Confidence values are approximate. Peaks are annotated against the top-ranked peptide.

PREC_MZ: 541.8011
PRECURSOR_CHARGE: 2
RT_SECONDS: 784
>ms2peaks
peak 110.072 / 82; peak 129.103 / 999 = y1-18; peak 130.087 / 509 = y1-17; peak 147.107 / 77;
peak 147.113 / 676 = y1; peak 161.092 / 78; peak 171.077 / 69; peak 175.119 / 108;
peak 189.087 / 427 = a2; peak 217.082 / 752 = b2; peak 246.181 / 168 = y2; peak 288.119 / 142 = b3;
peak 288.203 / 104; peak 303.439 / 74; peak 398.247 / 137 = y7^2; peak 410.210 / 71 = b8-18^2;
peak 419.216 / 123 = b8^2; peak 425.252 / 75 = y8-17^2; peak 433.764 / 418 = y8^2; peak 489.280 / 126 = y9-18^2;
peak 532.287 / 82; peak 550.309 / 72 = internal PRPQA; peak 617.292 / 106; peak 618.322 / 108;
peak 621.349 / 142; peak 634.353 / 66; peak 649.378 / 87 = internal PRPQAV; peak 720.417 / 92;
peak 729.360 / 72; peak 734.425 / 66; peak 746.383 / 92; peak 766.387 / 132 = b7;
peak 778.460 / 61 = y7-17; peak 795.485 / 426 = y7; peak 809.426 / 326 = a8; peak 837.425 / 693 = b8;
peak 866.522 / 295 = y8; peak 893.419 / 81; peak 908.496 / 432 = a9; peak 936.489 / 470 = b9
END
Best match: SEAPRPQAVK (prob. 0.99)
Modified residues: none; Molecular formula: C46H79N15O15; Precursor mass error: -0.3 ppm; Stretches of unproven order: S1-E2, P4-Q7

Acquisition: Protease: trypsin. Acquired on Q Exactive HF-X.